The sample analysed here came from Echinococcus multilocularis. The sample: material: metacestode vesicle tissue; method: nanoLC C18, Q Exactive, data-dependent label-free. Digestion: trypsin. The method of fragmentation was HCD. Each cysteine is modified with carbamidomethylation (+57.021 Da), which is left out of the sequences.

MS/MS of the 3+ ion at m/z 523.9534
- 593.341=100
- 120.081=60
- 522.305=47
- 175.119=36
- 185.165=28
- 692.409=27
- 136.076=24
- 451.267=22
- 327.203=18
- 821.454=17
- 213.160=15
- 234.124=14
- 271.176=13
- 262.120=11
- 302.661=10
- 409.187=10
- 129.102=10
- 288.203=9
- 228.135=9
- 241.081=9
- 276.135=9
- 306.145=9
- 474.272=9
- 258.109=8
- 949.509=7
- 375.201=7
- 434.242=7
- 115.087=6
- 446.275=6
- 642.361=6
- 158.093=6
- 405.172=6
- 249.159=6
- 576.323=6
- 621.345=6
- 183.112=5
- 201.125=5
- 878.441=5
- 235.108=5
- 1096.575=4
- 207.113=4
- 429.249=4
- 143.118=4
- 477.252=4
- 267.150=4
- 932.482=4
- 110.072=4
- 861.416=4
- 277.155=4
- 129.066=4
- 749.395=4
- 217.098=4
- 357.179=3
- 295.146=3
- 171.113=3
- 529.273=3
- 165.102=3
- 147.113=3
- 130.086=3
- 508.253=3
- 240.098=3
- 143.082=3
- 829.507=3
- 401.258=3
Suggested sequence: VLNFFQEVAAYLR
ID confidence: confident
Molecular formula: C75H112N18O19
Share of listed intensity explained: 86%
Bonds covered: 11 of 12
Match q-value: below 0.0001
Stretches of unproven order: V1-L2
Interpreted peaks: y1 +R (175.119), y2 +L (288.203), y3 +Y (451.267), y4 +A (522.305), y5 +A (593.341), y6 +V (692.409), y7 +E (821.454), y8 +Q (949.509), y9 +F (1096.575), b2 +VL (213.160), b3 +N (327.203), b4 +F (474.272), b5 +F (621.345), b6 +Q (749.395), b7 +E (878.441), y1-NH3 (158.093), y2-NH3 (271.176), y3-NH3 (434.242), y8-NH3 (932.482), b7-NH3 (861.416), a2 (185.165), a4 (446.275), int. AA-CO (115.087), int. AA (143.082), int. VA-CO (143.118), int. VA (171.113), int. AY-CO (207.113), int. LN (228.135), int. NF-CO (234.124), int. AY (235.108), int. QE-H2O (240.098), int. YL-CO (249.159), int. QE (258.109), int. NF (262.120), int. FF-CO (267.150), int. FQ (276.135), int. YL (277.155), int. FF (295.146), int. AAY (306.145), int. QEV (357.179), int. LNF (375.201), int. NFF (409.187), Imm-F (120.081), Imm-Y (136.076)